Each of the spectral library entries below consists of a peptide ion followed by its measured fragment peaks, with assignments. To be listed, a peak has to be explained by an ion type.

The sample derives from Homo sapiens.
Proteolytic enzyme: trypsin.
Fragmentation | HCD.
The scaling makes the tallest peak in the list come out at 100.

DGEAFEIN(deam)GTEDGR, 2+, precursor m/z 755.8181
mz 201.087; RelativeIntensity 6; label internal EA | mz 232.141; RelativeIntensity 29; label y2
mz 284.087; RelativeIntensity 10; label b3-H2O | mz 302.098; RelativeIntensity 53; label b3
mz 347.167; RelativeIntensity 9; label y3 | mz 348.155; RelativeIntensity 7; label internal EAF
mz 373.135; RelativeIntensity 34; label b4 | mz 634.277; RelativeIntensity 45; label y6
mz 749.305; RelativeIntensity 100; label y7 | mz 862.388; RelativeIntensity 81; label y8
mz 973.416; RelativeIntensity 8; label y9-H2O | mz 991.426; RelativeIntensity 75; label y9
mz 1138.497; RelativeIntensity 56; label y10 | mz 1209.536; RelativeIntensity 32; label y11
How sure: confident, 99%